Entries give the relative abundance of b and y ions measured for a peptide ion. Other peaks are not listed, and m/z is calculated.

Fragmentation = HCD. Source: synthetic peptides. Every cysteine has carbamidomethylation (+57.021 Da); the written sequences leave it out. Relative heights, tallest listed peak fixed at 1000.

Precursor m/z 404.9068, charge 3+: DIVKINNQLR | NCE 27
175.119	96 "y(1)"
229.118	157 "b(2)"
288.203	135 "y(2)"
328.187	9 "b(3)"
399.229	28 "b(7)++"
416.262	97 "y(3)"
443.267	520 "y(7)++"
456.282	14 "b(4)"
492.801	1000 "y(8)++"
530.305	88 "y(4)"
549.343	17 "y(9)++"
644.347	344 "y(5)"
683.409	18 "b(6)"
757.432	753 "y(6)"
885.526	33 "y(7)"

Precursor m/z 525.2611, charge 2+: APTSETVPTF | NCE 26
166.086	418 "y(1)"
169.097	51 "b(2)"
267.134	138 "y(2)"
270.145	42 "b(3)"
364.187	1000 "y(3)"
486.219	24 "b(5)"
686.336	288 "b(7)"
884.436	59 "b(9)"

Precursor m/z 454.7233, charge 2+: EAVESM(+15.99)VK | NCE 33
147.113	263 "y(1)"
201.087	297 "b(2)"
246.181	391 "y(2)"
300.155	30 "b(3)"
354.683	52 "y(6)++"
393.217	150 "y(3)"
480.249	888 "y(4)"
609.291	1000 "y(5)"
708.360	287 "y(6)"
779.397	61 "y(7)"

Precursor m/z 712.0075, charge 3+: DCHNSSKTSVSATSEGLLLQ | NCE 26
147.076	1000 "y(1)"
260.160	382 "y(2)"
276.065	25 "b(2)"
373.245	35 "y(3)"
413.124	25 "b(3)"
527.167	30 "b(4)"
688.299	31 "b(13)++"
796.336	53 "b(15)++"
824.847	452 "b(16)++"
881.389	476 "b(17)++"
937.931	314 "b(18)++"
994.473	101 "b(19)++"

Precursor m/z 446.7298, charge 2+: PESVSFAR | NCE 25
175.119	31 "y(1)"
227.103	350 "b(2)"
246.156	14 "y(2)"
314.135	105 "b(3)"
393.224	45 "y(3)"
398.203	2 "y(7)++"
413.203	31 "b(4)"
480.257	288 "y(4)"
500.235	8 "b(5)"
579.325	108 "y(5)"
666.357	1000 "y(6)"
795.400	446 "y(7)"

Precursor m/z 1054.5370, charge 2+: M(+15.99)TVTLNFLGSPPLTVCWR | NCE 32
175.119	93 "y(1)"
249.090	452 "b(2)"
348.159	124 "b(3)"
521.229	244 "y(3)"
1028.535	1000 "y(8)"
1115.567	107 "y(9)"
1172.588	825 "y(10)"
1285.672	357 "y(11)"
1432.741	334 "y(12)"
1546.783	294 "y(13)"

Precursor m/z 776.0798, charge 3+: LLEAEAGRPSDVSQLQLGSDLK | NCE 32
147.113	647 "y(1)"
227.175	975 "b(2)"
260.197	652 "y(2)"
356.218	243 "b(3)"
375.224	102 "y(3)"
519.277	413 "y(5)"
632.361	334 "y(6)"
663.338	156 "b(13)++"
727.368	118 "b(14)++"
743.891	186 "y(14)++"
760.420	230 "y(7)"
847.939	213 "b(16)++"
850.452	277 "y(16)++"
885.971	394 "y(17)++"
950.492	349 "y(18)++"
986.011	608 "y(19)++"
1050.532	1000 "y(20)++"

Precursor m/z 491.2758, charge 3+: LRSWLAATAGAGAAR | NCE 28
175.119	55 "y(1)"
223.130	19 "y(5)++"
246.156	20 "y(2)"
251.640	15 "y(6)++"
287.159	35 "y(7)++"
317.193	32 "y(3)"
328.698	10 "b(5)++"
337.683	37 "y(8)++"
373.201	16 "y(9)++"
374.215	340 "y(4)"
399.735	61 "b(7)++"
445.252	190 "y(5)"
450.259	95 "b(8)++"
485.777	23 "b(9)++"
502.273	1000 "y(6)"
514.288	41 "b(10)++"
543.304	60 "b(4)"
549.806	9 "b(11)++"
558.301	27 "y(12)++"
573.310	399 "y(7)"
656.388	151 "b(5)"
674.358	183 "y(8)"
679.868	41 "y(14)++"
727.425	242 "b(6)"
745.395	62 "y(9)"
798.462	234 "b(7)"
816.432	20 "y(10)"
899.510	88 "b(8)"
970.547	19 "b(9)"
1027.568	26 "b(10)"